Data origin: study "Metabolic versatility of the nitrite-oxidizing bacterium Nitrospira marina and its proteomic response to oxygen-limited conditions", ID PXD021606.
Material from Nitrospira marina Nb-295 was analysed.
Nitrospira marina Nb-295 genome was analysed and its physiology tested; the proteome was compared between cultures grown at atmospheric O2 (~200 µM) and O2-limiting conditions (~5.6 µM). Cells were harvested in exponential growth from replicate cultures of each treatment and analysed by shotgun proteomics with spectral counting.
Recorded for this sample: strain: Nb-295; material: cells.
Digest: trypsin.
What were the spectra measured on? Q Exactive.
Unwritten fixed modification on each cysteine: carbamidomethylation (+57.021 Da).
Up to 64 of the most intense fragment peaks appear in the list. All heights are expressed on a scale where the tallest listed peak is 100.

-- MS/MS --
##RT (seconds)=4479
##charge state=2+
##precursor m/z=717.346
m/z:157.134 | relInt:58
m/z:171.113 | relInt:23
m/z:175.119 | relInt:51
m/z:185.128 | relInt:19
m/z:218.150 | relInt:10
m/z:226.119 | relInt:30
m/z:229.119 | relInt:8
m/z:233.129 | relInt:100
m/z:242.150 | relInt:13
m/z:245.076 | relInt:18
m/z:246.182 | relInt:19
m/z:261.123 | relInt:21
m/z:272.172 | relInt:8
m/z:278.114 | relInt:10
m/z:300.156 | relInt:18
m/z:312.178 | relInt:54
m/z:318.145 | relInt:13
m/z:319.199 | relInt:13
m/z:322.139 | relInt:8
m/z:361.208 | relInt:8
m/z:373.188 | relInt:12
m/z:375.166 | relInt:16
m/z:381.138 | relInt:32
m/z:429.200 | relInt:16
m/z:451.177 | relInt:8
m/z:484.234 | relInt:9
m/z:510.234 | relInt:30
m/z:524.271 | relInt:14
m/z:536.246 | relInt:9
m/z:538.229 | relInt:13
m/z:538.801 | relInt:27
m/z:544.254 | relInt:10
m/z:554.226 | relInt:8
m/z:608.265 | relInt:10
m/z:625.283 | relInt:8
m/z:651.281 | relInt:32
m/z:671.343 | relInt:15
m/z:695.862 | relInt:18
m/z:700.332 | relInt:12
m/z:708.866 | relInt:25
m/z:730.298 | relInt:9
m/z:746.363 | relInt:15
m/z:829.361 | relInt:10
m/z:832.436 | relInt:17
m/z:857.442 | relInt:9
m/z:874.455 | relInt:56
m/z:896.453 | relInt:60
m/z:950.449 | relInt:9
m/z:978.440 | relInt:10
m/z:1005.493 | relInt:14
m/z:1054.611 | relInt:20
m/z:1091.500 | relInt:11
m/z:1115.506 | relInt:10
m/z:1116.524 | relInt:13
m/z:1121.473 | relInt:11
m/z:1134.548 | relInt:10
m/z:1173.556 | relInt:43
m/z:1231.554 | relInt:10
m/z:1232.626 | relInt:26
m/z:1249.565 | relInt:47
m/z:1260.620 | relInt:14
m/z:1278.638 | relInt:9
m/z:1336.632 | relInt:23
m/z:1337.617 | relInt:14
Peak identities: 246.182: y(2), 361.208: y(3), 524.271: y(4), 671.343: y(5), 896.453: y(7), 1116.524: y(9), 1173.556: y(10), 1336.632: y(11), 261.123: b(2), 318.145: b(3), 375.166: b(4), 538.229: b(5), 233.129: a(2), 510.234: a(5), 278.114: int(YGG), 373.188: int(PQF), 554.226: int(QFYD), 651.281: int(PQFYD)
Peptide call: PYGGYPQFYDVK, probability 99%
Molecular formula: C70H92N14O19
Calculated mass: 1432.6663 Da
Cleavages seen: 9 of 11
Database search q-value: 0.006